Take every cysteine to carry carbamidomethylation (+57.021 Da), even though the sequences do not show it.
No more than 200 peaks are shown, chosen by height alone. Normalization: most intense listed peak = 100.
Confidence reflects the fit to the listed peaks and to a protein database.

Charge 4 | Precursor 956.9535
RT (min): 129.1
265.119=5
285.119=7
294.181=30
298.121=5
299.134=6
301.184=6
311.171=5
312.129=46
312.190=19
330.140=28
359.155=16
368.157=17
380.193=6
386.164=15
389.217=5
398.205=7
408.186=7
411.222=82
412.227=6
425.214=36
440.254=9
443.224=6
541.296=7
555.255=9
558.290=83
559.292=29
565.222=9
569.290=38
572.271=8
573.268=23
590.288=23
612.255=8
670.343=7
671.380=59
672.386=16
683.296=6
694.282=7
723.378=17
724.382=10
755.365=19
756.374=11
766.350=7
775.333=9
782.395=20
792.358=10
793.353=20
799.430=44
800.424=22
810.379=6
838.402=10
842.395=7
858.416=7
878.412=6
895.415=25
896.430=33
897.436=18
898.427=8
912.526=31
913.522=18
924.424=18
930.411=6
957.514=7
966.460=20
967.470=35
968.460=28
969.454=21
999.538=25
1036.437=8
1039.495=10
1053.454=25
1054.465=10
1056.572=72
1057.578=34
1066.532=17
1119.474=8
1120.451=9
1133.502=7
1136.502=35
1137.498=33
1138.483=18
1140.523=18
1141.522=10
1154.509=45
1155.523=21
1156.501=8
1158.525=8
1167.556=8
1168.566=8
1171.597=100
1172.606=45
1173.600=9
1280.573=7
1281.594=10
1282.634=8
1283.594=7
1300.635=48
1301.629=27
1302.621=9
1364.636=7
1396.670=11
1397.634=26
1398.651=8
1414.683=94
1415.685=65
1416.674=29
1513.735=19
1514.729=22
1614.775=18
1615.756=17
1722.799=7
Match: NAGSIFGYNETPLTQEWSGSATVNEDGSLQLFYTK
Confidence in the match: 0.99
PTMs: none | Error: -0.1 ppm | Matched intensity: 72% | Backbone bonds with an ion: 21 of 34 | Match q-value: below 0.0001 | Protein: Levansucrase (ftf, P11701) | Residues: 298-332 | Observed mass: 3823.785 Da | Order taken from the database: N1-S4, G7-Y8, P12-L13, T14-E16, W17-A21, Y33-K35
Fragment assignments:
1171.597  y10+
1414.683  y12+
558.290  y4+
411.222  y3+
1056.572  y9+
1415.685  y12+ isotope
671.380  y5+
1300.635  y11+
312.129  b4-H2O+
1172.606  y10+ isotope
1154.509  b11+
799.430  y6+
569.290  internal PLTQE
425.214  b5-H2O+
1136.502  b11-H2O+
1057.578  y9+ isotope
1137.498  b11-H2O+ isotope
896.430  a9+
912.526  y7+
294.181  internal TPL-H2O
559.292  y4+ isotope
330.140  b4+
1301.629  y11+ isotope
1397.634  y12-NH3+
1053.454  b10+
999.538  y8+
590.288  b6+
573.268  b6-NH3+
1514.729  y13+ isotope
782.395  y6-NH3+
793.353  b8-NH3+
312.190  internal TPL
1513.735  y13+
924.424  b9+
1614.775  y14+
897.436  a9+ isotope
913.522  y7+ isotope
368.157  internal FGY
359.155  internal TQE
672.386  y5+ isotope
1396.670  y12-H2O+
1054.465  b10+ isotope
792.358  b8-H2O+
1173.600  y10+ 2nd isotope
1282.634  y11-H2O+
572.271  b6-H2O+
1036.437  b10-NH3+
1364.636  b13+
1722.799  b16+
1283.594  y11-NH3+
443.224  b5+
878.412  y16-NH3++
810.379  b8+
412.227  y3+ isotope
389.217  internal QLF
265.119  internal YT

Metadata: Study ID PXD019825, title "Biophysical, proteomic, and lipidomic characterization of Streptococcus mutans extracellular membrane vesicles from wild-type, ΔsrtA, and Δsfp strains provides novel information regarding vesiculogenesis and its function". Taxonomy: Streptococcus mutans serotype C. The sample: material: cytoplasmic membrane; medium: Terleckyj defined medium; genotype: srtA deletion. The proteins underwent trypsin digestion. Run on Q Exactive HF.